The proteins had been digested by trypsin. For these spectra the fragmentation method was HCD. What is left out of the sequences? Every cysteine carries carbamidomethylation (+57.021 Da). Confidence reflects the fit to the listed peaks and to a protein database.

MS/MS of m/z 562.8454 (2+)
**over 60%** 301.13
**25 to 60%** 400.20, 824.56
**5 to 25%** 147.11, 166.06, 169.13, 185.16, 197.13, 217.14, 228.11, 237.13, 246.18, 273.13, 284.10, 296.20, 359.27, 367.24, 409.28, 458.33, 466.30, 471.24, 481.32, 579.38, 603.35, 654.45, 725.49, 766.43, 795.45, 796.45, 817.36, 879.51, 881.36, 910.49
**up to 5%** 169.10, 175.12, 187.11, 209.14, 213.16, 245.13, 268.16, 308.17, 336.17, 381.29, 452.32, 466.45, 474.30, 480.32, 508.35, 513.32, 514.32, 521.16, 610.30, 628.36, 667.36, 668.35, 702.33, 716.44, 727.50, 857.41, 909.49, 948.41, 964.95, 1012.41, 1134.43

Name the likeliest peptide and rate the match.
YHVAPVVLVK (prob. 0.99)

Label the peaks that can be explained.
y1 147.11 | y2 246.18 | y3 359.27 | y4 458.33 | y6 654.45 | y7 725.49 | y8 824.56 | y9^2+ 481.32 | b2 301.13 | b3 400.20 | b4 471.24 | b6 667.36 | b7 766.43 | b8 879.51 | a2 273.13 | AP internal 169.10 | PV-CO internal 169.13 | VL-CO internal 185.16 | PV internal 197.13 | HV-CO internal 209.14 | VL internal 213.16 | HV internal 237.13 | VAP internal 268.16 | PVV internal 296.20 | HVA internal 308.17 | VAPV internal 367.24 | PVVL internal 409.28

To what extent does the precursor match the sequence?
Taking 562.8450 as the calculated m/z, the error equals +0.8 ppm.

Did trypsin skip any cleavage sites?
No missed cleavages.

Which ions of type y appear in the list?
y1, y2, y3, y4, y6, y7, y8 and y9.

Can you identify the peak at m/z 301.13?
m/z 301.13 is due to b2, that is, the first 2 residues (YH), charge 1+.